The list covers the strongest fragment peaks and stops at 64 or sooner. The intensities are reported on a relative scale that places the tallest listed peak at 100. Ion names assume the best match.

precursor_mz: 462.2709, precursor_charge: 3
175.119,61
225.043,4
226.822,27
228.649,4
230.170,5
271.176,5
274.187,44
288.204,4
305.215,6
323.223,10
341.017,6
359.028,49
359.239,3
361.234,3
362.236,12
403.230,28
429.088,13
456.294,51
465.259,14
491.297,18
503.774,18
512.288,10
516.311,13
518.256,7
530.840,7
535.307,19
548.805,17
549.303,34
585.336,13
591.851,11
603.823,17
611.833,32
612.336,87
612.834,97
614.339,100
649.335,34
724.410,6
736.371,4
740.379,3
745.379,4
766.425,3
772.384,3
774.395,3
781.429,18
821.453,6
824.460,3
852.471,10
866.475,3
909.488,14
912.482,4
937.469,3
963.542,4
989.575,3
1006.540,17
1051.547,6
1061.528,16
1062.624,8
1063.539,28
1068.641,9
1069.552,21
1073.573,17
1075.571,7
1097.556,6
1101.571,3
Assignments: 175.12 = y1, 228.65 = y4 2+, 271.18 = y2-NH3, 288.20 = y2, 305.22 = tag ion, 359.24 = y3, 362.24 = b1, 456.29 = y4, 465.26 = b7 2+, 503.77 = y10-NH3 2+, 512.29 = y10 2+, 516.31 = b3, 549.30 = b9 2+, 585.34 = y5, 724.41 = y6-NH3, 781.43 = y7-NH3, 852.47 = y8-NH3, 909.49 = y9-NH3, 912.48 = b7-NH3, 1006.54 = y10-NH3
Possible sequences: {"(+304.21)-GPGAGREPAIR": 0.99}
Mods: a TMTpro tag on the N-terminus | Monoisotopic mass: 1383.7907 Da | Precursor error: +0.1 ppm | Cleavages seen: 7 of 10 | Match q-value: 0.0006 | Protein match: Small ribosomal subunit protein uS11 (rpsK, Q6MJ34) | Protein positions: 89-99 | Order not shown by the fragments: P2-G3, A4-R6

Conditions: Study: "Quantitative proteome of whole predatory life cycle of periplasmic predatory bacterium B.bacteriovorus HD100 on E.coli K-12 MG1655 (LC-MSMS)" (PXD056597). Derived from Bdellovibrio bacteriovorus HD100. Sample conditions: strain: HD100 and K-12 MG1655; material: cell pellet; genotype: wild type; medium: Ca/HEPES buffer. The proteins underwent trypsin digestion. The peptides were measured on Orbitrap Fusion Lumos.